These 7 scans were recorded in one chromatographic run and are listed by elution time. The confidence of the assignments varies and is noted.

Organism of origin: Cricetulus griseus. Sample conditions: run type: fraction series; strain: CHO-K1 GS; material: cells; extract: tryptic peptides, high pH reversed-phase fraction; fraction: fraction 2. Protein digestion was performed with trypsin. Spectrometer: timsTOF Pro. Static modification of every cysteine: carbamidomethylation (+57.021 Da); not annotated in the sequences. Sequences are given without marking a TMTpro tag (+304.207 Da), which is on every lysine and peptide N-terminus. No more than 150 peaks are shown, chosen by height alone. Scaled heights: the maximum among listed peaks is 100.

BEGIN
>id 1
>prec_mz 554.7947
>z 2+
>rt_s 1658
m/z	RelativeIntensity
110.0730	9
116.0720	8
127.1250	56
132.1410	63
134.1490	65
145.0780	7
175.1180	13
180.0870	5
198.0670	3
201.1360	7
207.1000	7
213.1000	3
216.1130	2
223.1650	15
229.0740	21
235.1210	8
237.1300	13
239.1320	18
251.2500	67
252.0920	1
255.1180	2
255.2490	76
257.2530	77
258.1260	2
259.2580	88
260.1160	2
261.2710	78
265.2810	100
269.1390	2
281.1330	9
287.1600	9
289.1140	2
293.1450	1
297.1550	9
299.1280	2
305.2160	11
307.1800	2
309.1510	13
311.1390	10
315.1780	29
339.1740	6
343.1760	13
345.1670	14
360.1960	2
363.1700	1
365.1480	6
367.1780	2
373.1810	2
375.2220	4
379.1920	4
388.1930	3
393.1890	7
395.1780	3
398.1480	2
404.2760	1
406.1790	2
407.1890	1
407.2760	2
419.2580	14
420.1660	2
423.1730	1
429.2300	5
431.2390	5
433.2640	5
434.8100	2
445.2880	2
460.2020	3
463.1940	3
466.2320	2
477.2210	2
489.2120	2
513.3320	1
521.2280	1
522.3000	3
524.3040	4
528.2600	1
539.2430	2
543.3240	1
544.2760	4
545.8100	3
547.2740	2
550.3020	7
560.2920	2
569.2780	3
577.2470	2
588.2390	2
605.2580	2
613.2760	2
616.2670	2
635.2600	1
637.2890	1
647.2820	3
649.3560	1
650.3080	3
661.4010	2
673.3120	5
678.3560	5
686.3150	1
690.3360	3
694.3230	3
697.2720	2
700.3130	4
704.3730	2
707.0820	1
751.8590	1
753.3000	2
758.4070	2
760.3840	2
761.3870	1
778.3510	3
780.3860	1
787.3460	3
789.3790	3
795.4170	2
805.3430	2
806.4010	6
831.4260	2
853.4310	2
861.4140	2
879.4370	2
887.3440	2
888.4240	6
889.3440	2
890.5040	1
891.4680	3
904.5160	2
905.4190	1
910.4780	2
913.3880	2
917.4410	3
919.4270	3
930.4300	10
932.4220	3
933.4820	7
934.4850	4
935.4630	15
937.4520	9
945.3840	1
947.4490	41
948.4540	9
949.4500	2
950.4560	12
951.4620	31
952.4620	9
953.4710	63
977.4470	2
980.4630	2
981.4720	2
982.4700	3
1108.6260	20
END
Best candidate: NMQAGAGR [good]
Observed mass: 1107.575 Da
Order not shown by the fragments: A6-G7
Annotated peaks: y1 +R = 175.1180, y4 +GAG = 360.1960, y5 +A = 431.2390, y7 +MQ = 690.3360, b1 +N = 419.2580, b2 +M = 550.3020, b3 +Q = 678.3560, b5 +AG = 806.4010, y4-NH3 = 343.1760, y7-NH3 = 673.3120, b5-NH3 = 789.3790, b7-NH3 = 917.4410, a2 = 522.3000, tag ion = 305.2160, reporter = 127.1250, reporter = 132.1410, reporter = 134.1490

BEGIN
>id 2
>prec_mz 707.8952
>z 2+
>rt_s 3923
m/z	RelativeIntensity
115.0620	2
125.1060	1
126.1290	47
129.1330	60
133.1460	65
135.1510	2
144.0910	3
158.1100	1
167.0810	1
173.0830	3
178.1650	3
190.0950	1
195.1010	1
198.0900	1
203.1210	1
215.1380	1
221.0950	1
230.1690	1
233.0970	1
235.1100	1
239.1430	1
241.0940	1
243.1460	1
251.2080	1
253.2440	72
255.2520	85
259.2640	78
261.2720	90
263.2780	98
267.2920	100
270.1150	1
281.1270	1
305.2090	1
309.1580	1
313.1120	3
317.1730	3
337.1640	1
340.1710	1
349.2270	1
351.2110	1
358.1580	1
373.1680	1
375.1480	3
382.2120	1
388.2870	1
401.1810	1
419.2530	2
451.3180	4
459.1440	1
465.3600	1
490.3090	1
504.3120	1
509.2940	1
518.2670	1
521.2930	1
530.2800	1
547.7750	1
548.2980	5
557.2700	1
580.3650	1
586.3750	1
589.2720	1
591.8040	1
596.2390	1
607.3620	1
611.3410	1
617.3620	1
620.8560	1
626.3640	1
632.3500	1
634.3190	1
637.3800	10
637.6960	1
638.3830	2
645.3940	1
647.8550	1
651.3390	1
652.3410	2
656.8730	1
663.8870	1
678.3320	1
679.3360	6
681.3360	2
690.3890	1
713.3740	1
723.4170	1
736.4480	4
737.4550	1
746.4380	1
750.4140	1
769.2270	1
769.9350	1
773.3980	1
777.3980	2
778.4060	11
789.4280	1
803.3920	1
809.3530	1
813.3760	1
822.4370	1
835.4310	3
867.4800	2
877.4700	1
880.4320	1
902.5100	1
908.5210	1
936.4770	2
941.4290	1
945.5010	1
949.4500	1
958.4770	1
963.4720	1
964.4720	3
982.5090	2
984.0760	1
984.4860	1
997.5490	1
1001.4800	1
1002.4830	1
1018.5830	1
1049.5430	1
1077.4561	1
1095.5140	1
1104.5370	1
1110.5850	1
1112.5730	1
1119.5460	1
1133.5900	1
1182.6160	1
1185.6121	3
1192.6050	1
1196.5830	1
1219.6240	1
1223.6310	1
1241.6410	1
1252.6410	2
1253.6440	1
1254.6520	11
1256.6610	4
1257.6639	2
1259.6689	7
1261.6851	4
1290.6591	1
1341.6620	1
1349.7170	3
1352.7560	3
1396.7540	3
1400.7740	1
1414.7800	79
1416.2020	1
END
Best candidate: NEMVGEK [good]
Observed mass: 1413.776 Da
Order not shown by the fragments: none
Annotated peaks: y1 +K = 451.3180, y2 +E = 580.3650, y3 +G = 637.3800, y4 +V = 736.4480, y5 +M = 867.4800, b1 +N = 419.2530, b2 +E = 548.2980, b3 +M = 679.3360, b4 +V = 778.4060, b5 +G = 835.4310, b6 +E = 964.4720, b2-H2O = 530.2800, a3 = 651.3390, a4 = 750.4140, a6 = 936.4770, precursor = 1414.7800, reporter = 126.1290, reporter = 129.1330, reporter = 133.1460, reporter = 135.1510, y3 isotope = 638.3830, y4 isotope = 737.4550

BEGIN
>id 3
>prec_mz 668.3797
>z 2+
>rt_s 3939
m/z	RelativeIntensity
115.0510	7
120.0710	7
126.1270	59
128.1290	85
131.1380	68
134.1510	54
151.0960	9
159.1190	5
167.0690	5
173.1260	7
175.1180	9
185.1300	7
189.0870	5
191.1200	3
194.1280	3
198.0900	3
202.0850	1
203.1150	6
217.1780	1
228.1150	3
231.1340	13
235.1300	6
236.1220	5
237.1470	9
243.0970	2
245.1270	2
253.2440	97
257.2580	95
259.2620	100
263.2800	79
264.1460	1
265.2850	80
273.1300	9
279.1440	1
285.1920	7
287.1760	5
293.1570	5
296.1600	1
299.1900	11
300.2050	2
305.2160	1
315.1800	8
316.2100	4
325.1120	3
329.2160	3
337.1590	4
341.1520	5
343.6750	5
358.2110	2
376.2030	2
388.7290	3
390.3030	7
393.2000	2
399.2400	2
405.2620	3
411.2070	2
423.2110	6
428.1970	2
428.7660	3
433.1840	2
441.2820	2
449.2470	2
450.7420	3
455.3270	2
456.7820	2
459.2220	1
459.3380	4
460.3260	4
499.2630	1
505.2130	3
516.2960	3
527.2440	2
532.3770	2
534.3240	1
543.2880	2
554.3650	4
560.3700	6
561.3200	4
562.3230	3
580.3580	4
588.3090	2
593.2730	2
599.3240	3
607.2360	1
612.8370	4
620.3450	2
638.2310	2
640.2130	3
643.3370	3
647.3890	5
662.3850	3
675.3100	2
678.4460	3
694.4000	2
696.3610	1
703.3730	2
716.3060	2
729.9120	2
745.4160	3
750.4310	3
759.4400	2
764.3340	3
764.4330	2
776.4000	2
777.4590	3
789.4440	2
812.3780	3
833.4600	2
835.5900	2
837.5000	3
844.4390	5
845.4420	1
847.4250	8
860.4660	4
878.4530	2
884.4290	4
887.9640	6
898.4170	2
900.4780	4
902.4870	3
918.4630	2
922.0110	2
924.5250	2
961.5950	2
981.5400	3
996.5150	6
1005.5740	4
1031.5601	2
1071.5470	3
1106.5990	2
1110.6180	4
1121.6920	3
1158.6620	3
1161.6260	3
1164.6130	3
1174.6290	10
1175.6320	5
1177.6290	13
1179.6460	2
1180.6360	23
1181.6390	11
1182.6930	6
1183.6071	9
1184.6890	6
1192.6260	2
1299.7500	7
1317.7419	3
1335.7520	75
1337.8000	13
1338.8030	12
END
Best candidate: LAASEGSLQR [good]
Observed mass: 1334.745 Da
Order not shown by the fragments: S4-G6, S7-Q9
Annotated peaks: y1 +R = 175.1180, y8 = 847.4250, y9 +A = 918.4630, b3 +LAA = 560.3700, b6 +SEG = 833.4600, b9 +SLQ = 1161.6260, y3-NH3 = 399.2400, y5-NH3 = 543.2880, b7-H2O = 902.4870, a1 = 390.3030, a3 = 532.3770, precursor = 1335.7520, reporter = 126.1270, reporter = 128.1290, reporter = 131.1380, reporter = 134.1510

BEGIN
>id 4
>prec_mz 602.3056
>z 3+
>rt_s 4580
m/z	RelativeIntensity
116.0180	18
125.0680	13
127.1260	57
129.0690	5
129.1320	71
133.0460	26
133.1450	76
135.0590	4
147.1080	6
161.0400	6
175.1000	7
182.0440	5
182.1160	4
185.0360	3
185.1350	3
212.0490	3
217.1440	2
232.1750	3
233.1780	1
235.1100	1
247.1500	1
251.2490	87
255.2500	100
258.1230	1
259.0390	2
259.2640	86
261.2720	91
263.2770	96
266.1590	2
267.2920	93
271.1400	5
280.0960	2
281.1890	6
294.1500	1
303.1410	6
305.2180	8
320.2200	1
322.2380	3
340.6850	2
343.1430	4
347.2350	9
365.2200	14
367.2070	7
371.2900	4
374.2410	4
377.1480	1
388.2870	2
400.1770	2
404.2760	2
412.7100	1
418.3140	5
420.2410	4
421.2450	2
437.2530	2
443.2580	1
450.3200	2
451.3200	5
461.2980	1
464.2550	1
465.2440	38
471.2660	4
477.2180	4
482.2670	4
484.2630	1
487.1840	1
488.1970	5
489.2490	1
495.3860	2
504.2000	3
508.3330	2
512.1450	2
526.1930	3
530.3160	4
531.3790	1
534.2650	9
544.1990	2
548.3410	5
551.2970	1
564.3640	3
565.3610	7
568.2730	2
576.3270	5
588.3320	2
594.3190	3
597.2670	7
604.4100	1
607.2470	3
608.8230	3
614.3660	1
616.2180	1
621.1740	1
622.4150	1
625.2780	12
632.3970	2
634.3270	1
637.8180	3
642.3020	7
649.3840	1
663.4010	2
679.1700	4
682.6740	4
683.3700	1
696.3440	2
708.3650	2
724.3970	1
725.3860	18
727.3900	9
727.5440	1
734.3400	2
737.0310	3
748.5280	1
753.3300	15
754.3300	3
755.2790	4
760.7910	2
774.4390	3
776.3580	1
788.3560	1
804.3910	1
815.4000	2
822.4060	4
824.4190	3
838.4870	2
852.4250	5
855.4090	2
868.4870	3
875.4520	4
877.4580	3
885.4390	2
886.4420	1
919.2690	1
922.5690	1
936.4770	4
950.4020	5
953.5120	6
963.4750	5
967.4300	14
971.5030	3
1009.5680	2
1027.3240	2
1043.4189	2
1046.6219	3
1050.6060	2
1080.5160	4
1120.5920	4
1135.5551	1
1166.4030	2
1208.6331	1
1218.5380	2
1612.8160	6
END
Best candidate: CCQVDLCNK [good]
From protein: MAC-inhibitory protein (Cd59, A0A9J7H2U5)
Protein positions: 86-94
Observed mass: 1803.895 Da
Order not shown by the fragments: none
Annotated peaks: y1 +K = 451.3200, y2 +N = 565.3610, y3 +C = 725.3860, y4 +L = 838.4870, y5 +D = 953.5120, b1 +C = 465.2440, b2 +C = 625.2780, b3 +Q = 753.3300, b5 +VD = 967.4300, b6 +L = 1080.5160, y2-NH3 = 548.3410, y3-NH3 = 708.3650, y5-NH3 = 936.4770, b5-NH3 = 950.4020, a1 = 437.2530, reporter = 127.1260, reporter = 129.1320, reporter = 133.1450, b3 isotope = 754.3300

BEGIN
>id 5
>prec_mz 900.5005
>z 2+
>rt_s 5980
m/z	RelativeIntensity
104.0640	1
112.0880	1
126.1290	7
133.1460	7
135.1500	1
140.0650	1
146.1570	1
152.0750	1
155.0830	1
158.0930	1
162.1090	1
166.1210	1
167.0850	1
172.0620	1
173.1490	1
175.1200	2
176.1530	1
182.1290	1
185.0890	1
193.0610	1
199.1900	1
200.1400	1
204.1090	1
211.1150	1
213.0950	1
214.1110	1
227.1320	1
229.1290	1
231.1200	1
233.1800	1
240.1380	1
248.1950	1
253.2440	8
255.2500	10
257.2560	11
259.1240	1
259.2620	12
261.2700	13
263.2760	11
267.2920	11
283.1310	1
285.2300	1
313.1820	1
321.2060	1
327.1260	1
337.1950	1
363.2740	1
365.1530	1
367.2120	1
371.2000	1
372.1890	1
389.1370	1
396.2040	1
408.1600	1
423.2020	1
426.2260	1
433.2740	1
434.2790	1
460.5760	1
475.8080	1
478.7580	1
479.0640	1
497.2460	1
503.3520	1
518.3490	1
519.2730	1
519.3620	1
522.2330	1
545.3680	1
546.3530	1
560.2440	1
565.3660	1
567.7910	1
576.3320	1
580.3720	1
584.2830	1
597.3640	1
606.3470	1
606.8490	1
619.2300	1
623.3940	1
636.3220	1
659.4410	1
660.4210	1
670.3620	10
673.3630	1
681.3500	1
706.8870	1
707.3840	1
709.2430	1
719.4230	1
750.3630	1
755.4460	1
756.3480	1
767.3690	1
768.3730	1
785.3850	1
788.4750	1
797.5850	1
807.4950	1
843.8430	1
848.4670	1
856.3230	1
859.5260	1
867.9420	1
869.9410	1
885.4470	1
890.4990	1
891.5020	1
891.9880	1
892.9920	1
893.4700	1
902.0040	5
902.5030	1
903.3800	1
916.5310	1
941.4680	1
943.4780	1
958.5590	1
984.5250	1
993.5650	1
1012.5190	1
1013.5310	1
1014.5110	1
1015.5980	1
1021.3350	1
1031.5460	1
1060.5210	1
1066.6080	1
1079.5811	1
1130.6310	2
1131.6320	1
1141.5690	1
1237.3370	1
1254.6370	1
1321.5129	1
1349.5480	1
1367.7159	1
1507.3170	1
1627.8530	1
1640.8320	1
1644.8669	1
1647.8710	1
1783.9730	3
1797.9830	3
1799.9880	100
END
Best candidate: QLLEAGVDPNAVNR [tentative]
Observed mass: 1798.986 Da
Annotated peaks: y1 +R = 175.1200, y6 = 670.3620, y7 +D = 785.3850, y9 +GV = 941.4680, y10 +A = 1012.5190, y11 +E = 1141.5690, y12 +L = 1254.6370, y13 +L = 1367.7159, b1 +Q = 433.2740, b2 +L = 546.3530, b3 +L = 659.4410, b4 +E = 788.4750, b5 +A = 859.5260, b6 +G = 916.5310, b7 +V = 1015.5980, b8 +D = 1130.6310, y1-NH3 = 158.0930, y3-NH3 = 371.2000, y7-H2O = 767.3690, precursor-NH3^2 = 891.9880, precursor = 1799.9880, immonium R-NH3 = 112.0880, reporter = 126.1290, reporter = 133.1460, reporter = 135.1500, b1 isotope = 434.2790, y7-H2O isotope = 768.3730, y10 isotope = 1013.5310, b8 isotope = 1131.6320

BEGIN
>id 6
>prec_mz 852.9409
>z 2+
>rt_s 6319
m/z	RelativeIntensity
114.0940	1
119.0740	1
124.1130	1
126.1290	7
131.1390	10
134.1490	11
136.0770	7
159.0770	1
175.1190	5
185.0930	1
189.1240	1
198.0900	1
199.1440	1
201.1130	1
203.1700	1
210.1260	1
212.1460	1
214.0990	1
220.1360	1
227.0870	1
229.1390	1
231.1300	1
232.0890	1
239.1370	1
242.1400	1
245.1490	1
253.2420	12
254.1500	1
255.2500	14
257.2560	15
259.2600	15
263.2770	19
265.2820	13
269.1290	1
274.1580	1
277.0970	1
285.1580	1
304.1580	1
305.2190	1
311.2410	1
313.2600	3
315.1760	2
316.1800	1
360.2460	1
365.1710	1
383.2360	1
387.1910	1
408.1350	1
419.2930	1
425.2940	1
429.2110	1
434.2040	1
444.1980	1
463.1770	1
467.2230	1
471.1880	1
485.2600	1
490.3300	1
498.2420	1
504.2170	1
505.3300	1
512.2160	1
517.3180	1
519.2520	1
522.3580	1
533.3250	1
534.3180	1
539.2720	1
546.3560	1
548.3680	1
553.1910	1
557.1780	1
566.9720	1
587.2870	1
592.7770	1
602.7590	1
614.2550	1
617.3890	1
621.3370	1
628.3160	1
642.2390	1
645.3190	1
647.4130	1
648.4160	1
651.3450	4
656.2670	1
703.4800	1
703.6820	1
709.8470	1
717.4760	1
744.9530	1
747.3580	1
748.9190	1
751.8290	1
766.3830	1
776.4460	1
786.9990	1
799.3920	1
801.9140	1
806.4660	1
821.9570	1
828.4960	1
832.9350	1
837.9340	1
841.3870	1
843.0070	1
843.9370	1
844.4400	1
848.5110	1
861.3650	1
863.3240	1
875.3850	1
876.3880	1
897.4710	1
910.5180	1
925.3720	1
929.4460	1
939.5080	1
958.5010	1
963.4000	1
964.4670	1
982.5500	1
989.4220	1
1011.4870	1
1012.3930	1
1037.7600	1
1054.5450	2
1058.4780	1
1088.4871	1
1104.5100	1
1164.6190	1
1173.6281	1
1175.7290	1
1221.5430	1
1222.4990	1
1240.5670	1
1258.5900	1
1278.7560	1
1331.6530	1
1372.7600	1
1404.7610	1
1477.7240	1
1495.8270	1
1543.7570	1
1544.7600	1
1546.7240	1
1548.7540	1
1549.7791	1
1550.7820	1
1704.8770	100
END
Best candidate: AASLEYDYEAIR [good]
Observed mass: 1703.867 Da
Order not shown by the fragments: A1-A2, Y8-I11
Annotated peaks: y1 +R = 175.1190, y5 = 651.3450, y6 +D = 766.3830, y7 +Y = 929.4460, y8 +E = 1058.4780, y10 +SL = 1258.5900, b3 +AAS = 534.3180, b4 +L = 647.4130, b5 +E = 776.4460, b6 +Y = 939.5080, b7 +D = 1054.5450, y10-H2O = 1240.5670, a2 = 419.2930, precursor-H2O^2 = 843.9370, precursor = 1704.8770, immonium Y = 136.0770, reporter = 126.1290, reporter = 131.1390, reporter = 134.1490, b4 isotope = 648.4160, precursor-H2O^2 isotope = 844.4400

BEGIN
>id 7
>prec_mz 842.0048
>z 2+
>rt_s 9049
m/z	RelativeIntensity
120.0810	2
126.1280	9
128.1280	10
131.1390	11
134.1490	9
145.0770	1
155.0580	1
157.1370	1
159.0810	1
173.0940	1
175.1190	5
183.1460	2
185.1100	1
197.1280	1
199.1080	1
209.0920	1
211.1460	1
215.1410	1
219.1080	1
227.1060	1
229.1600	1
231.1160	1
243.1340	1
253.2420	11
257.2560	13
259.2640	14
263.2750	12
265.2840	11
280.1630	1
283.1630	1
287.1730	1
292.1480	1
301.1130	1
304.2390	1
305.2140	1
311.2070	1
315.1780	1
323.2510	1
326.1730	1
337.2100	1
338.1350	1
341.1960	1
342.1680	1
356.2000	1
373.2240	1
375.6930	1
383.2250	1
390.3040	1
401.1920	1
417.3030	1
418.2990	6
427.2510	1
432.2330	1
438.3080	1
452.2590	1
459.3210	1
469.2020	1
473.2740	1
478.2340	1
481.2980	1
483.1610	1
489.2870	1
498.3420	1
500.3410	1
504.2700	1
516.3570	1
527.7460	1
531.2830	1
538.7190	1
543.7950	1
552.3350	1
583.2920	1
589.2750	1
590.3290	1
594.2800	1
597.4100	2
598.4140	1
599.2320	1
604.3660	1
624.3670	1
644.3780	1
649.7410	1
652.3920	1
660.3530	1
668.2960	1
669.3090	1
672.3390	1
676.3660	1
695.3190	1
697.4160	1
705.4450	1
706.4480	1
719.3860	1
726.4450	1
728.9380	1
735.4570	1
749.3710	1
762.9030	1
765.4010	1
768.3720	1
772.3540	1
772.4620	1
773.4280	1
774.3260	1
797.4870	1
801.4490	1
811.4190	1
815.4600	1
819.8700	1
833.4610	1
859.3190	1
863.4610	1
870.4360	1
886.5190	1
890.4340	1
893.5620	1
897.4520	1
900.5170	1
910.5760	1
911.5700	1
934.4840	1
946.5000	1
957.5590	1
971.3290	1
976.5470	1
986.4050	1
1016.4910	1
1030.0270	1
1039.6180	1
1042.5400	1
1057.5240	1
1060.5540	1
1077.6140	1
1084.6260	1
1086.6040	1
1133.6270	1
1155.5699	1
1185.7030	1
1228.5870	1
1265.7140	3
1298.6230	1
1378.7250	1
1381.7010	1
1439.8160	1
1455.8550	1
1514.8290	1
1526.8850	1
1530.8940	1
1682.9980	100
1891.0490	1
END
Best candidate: LPEELAEVPLIR [good]
From protein: DISP complex protein LRCH3 isoform X8 (Lrch3, A0A8C2MAN6)
Protein positions: 211-222
Observed mass: 1681.995 Da
Order not shown by the fragments: P2-E3, P9-I11
Annotated peaks: y1 +R = 175.1190, y4 +PLI = 498.3420, y5 +V = 597.4100, y6 +E = 726.4450, y7 +A = 797.4870, y8 +L = 910.5760, y9 +E = 1039.6180, y11 +PE = 1265.7140, b1 +L = 418.2990, b5 = 886.5190, b6 +A = 957.5590, b7 +E = 1086.6040, a1 = 390.3040, precursor = 1682.9980, tag ion = 305.2140, reporter = 126.1280, reporter = 128.1280, reporter = 131.1390, reporter = 134.1490, y5 isotope = 598.4140